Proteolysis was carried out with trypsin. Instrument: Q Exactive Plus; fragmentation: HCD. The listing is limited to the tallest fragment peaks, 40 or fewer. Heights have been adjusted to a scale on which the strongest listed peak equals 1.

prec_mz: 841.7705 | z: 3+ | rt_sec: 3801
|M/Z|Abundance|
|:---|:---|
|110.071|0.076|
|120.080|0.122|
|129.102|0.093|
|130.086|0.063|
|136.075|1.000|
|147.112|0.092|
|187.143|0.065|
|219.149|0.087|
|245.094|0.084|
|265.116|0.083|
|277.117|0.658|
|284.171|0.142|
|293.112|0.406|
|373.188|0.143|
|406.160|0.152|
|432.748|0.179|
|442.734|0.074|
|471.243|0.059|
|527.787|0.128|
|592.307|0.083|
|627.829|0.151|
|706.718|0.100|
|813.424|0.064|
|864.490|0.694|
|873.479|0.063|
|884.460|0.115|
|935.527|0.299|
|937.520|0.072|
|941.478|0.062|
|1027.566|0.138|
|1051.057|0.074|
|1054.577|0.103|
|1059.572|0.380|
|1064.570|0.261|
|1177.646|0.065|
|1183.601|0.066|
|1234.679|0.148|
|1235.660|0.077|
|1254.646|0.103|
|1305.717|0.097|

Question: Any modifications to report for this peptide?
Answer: Affirmative: acetylation on the N-terminus, oxidation on M5 and a diglycine remnant of ubiquitin on K9.

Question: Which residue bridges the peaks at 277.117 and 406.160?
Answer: The gap is 129.043, which matches glutamate (E), residue mass 129.043.

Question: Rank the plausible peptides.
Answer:
1. [+42.0106]-AYEPM[+15.9949]KPTK[+114.0429]AGLEAPLEQIHK (confidence 90%)
2. [+42.0106]-AYEPM[+15.9949]K[+114.0429]PTKAGLEAPLEQIHK (confidence 10%)

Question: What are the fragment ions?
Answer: 136.075 (Imm-Y), 864.490 (y7), 277.117 (b2), 293.112 (internal YE), 1059.572 (y18++), 935.527 (y8), 1064.570 (y9), 432.748 (y7++), 406.160 (b3), 1234.679 (y11), 373.188 (internal PM[+15.9949]K), 284.171 (y2), 1027.566 (y18-CH4SO++), 706.718 (y18+++), 1305.717 (y12), 129.102 (y1-H2O), 147.112 (y1), 245.094 (internal PM[+15.9949]), 265.116 (internal YE-CO), 110.071 (Imm-H), 1051.057 (y18-NH3++), 937.520 (y16++), 1177.646 (y10), 813.424 (internal PM[+15.9949]KPTK[+114.0429]), 873.479 (y15++), 130.086 (y1-NH3)